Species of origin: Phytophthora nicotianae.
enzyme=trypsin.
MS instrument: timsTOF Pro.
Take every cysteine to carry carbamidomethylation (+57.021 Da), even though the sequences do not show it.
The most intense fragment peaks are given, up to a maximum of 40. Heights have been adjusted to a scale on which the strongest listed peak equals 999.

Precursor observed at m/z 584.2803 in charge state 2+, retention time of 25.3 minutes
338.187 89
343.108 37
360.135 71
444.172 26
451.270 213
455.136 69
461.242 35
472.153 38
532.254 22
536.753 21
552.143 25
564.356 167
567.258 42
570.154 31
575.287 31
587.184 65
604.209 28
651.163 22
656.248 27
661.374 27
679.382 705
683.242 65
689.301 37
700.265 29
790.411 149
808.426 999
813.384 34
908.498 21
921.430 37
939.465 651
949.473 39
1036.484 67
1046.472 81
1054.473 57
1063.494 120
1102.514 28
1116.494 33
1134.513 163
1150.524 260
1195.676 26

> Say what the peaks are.
338.19	y2
343.11	b3-NH3
360.14	b3
451.27	y3
472.15	b4-NH3
564.36	y4
587.18	b5-NH3
604.21	b5
661.37	y5-H2O
679.38	y5
700.27	b6-NH3
790.41	y6-H2O
808.43	y6
939.47	y7
1036.48	y8-NH3

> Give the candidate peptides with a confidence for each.
* NNMEDILYR, 99%

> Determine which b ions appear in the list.
b3 and b5.

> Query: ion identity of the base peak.
The peak at m/z 808.426 comes from y6, that is, the last 6 residues (EDILYR), charge 1+.